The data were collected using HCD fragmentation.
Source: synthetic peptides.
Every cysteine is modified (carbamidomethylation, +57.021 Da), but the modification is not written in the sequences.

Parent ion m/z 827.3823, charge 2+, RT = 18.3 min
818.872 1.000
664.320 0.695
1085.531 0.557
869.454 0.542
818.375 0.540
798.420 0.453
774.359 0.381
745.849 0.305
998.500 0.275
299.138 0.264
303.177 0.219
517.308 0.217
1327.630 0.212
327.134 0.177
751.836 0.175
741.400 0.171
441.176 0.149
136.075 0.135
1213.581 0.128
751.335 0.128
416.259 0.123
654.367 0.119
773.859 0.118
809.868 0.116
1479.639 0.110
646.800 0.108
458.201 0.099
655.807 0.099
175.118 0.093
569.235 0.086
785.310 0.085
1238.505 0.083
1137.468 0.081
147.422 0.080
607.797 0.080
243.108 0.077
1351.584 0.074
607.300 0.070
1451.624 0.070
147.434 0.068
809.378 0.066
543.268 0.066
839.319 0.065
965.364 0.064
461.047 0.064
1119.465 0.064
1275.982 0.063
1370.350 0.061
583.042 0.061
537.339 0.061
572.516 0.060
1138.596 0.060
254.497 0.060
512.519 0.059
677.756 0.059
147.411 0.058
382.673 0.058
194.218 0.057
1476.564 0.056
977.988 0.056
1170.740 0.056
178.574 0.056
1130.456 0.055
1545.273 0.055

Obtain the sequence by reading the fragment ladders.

For precursor m/z 827.3823 and charge 2+: neutral mass 1652.750 Da.

y series, read from the C-terminus, beginning at water plus a proton (19.018):
y1 175.118: +156.100 = R
y2 303.177: +128.059 = Q
y3 416.259: +113.082 = L/I
y4 517.308: +101.049 = T
y5 654.367: +137.059 = H
y6 741.400: +87.033 = S
y7 798.420: +57.020 = G
y8 869.454: +71.034 = A
y9 998.500: +129.046 = E
y10 1085.531: +87.031 = S
y11 1213.581: +128.050 = Q
y12 1327.630: +114.049 = N
From: last y ion; to: whole peptide (MH+); difference: 326.13 = a gap consistent with Y + Y

Start at 1.007 (a proton) and follow the b series from the N-terminus:
b2 327.134: +326.127 = a gap consistent with Y + Y
b3 441.176: +114.042 = N
b4 569.235: +128.059 = Q
b6 785.310: +216.075 = possibly D + T, or E + S (order not shown)
b 1137.468: +352.158 = a gap (residues unknown)
b 1238.505: +101.037 = T
b 1351.584: +113.079 = L/I
b 1479.639: +128.055 = Q
(MH+ - H2O) less the final b ion: 156.11 = R

Together the steps give {326.127}NQSEAGSHTLQR, with each open stretch written as its mass. L = Leu or Ile.

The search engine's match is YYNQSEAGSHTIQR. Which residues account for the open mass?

326.127: YY, 326.127 by calculation
Its calculated mass is 1652.754 Da, and the precursor gives 1652.750.

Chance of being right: 0.99
Fragment annotation: y(1) 175.118; y(2) 303.177; y(3) 416.259; y(4) 517.308; y(5) 654.367; y(6) 741.400; y(7) 798.420; y(8) 869.454; y(9) 998.500; y(10) 1085.531; y(10)^2+ 543.268; y(11) 1213.581; y(11)^2+ 607.300; y(12) 1327.630; y(12)^2+ 664.320; y(13)^2+ 745.849; b(2) 327.134; b(3) 441.176; b(4) 569.235; b(6) 785.310; b(10) 1137.468; b(11) 1238.505; b(12) 1351.584; b(13) 1479.639; y(12)-NH3^2+ 655.807; b(7)-NH3 839.319; a(2) 299.138; parent-H2O^2+ 818.375; parent-NH3^2+ 818.872; int. NQ 243.108; immonium Y 136.075; y(11)^2+ iso1 607.797